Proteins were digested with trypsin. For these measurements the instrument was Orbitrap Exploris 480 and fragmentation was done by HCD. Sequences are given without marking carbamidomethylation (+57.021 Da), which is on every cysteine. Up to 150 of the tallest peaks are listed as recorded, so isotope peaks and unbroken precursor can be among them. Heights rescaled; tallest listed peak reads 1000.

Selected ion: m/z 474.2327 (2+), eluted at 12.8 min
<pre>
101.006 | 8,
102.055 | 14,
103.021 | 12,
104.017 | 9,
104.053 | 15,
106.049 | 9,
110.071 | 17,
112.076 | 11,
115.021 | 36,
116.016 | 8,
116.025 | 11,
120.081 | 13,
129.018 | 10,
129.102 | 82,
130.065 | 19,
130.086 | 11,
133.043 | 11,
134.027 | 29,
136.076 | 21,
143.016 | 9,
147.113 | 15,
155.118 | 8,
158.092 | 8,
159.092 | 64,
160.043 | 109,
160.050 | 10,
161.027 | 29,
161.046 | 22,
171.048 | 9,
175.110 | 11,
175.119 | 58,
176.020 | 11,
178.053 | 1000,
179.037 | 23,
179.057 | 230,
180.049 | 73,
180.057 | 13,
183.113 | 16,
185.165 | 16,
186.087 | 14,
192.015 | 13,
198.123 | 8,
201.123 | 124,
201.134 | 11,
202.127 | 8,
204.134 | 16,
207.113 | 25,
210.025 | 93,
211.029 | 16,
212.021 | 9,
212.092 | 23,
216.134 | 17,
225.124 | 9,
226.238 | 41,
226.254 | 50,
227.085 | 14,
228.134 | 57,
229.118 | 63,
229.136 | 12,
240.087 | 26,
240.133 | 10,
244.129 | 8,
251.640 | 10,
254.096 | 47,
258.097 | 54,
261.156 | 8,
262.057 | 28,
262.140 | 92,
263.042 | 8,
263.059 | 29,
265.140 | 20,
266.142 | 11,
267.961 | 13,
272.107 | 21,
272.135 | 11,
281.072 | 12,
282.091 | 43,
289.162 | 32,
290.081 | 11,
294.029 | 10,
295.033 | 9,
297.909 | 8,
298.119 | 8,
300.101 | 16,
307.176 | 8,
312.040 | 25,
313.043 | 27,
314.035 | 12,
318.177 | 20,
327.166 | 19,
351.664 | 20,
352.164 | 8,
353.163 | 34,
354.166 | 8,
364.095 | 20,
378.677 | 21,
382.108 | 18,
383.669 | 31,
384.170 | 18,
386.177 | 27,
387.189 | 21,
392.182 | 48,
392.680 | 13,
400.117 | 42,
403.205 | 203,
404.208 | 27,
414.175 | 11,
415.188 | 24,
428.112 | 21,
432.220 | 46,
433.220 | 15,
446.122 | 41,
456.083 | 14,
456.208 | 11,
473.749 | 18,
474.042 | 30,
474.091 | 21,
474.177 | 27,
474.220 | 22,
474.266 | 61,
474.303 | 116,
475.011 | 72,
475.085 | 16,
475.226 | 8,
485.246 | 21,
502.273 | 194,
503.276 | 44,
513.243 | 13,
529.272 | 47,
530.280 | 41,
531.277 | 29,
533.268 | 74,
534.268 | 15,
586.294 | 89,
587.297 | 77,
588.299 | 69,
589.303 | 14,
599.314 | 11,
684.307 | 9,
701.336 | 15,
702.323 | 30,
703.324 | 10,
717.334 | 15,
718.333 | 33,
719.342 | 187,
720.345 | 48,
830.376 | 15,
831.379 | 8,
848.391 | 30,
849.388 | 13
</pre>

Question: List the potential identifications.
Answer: VEWTNNGK, probability 99%

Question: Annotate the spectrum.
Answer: 102.055 = immonium E, 129.102 = y1-H2O, 130.086 = y1-NH3, 147.113 = y1, 159.092 = immonium W, 201.123 = a2, 202.127 = a2 isotope, 204.134 = y2, 229.118 = b2, 318.177 = y3, 351.664 = y6-NH3++, 352.164 = y6-NH3++ isotope, 415.188 = y4-NH3, 432.220 = y4, 433.220 = y4 isotope, 533.268 = y5, 534.268 = y5 isotope, 701.336 = y6-H2O, 702.323 = y6-NH3, 703.324 = y6-NH3 isotope, 719.342 = y6, 720.345 = y6 isotope, 830.376 = y7-H2O, 831.379 = y7-H2O isotope, 848.391 = y7, 849.388 = y7 isotope

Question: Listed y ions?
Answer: y1, y2, y3, y4, y5, y6 and y7.

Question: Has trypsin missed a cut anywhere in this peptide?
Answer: None were missed.

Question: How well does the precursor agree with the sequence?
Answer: Calculated m/z 474.2327 implies an error of 0.0 ppm.

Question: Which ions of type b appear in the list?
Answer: b2.